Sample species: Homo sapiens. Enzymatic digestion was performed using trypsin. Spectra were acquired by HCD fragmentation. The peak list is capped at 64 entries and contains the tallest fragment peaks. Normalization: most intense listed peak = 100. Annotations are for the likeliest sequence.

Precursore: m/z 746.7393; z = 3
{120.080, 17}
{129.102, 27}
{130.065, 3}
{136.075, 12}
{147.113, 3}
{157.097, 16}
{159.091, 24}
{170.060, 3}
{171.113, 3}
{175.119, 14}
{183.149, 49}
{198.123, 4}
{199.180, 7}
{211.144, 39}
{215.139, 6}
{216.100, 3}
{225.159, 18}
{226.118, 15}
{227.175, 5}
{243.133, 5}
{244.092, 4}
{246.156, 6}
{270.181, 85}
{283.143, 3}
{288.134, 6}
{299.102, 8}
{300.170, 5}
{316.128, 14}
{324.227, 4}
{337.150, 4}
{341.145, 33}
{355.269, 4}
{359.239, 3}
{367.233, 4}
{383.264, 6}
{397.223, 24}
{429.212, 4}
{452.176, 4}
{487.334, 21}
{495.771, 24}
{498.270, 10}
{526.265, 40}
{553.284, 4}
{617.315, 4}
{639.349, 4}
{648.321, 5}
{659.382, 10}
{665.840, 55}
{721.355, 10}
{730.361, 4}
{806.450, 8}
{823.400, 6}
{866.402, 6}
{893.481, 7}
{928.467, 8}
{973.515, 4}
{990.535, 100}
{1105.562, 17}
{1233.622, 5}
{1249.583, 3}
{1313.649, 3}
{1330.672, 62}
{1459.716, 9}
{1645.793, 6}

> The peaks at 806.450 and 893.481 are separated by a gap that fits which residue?
Here the gap is 87.031, a match for serine (S) with its residue mass of 87.032.

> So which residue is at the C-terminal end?
Arginine, written R.

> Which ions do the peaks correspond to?
m/z 990.535: y9
m/z 270.181: b3
m/z 1330.672: y12
m/z 665.840: y12++
m/z 183.149: LP-CO internal
m/z 526.265: PIWE internal
m/z 211.144: LP internal
m/z 341.145: PQD internal
m/z 129.102: a2
m/z 397.223: PIW internal
m/z 159.091: immonium W
m/z 495.771: y9++
m/z 487.334: y4
m/z 120.080: immonium F
m/z 1105.562: y10
m/z 157.097: b2
m/z 226.118: PQ internal
m/z 316.128: WE internal
m/z 175.119: y1
m/z 659.382: y6
m/z 721.355: y13-H2O++
m/z 1459.716: y13
m/z 928.467: y16++
m/z 806.450: y7
m/z 893.481: y8
m/z 199.180: IL-CO internal
m/z 823.400: y14++
m/z 288.134: WE-CO internal
m/z 1645.793: y14
m/z 246.156: y2
m/z 383.264: b4
m/z 300.170: IW internal
m/z 1233.622: y11
m/z 227.175: IL internal
m/z 617.315: y11++
m/z 244.092: QD internal
m/z 355.269: a4
m/z 973.515: y9-NH3
m/z 553.284: y10++
m/z 324.227: ILP internal
m/z 198.123: PQ-CO internal
m/z 429.212: IWE internal
m/z 730.361: y13++
m/z 359.239: y3
m/z 1313.649: y12-NH3

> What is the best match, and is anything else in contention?
GVILPIWEPQDPSFGDKIAR
Probability correct: 99%
Could also be: none in contention

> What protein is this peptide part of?
Sodium/calcium exchanger 1 (SLC8A1, P32418), residues 58 to 77.

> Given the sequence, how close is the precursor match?
The calculated m/z comes out at 746.7354, for an error of +5.2 ppm.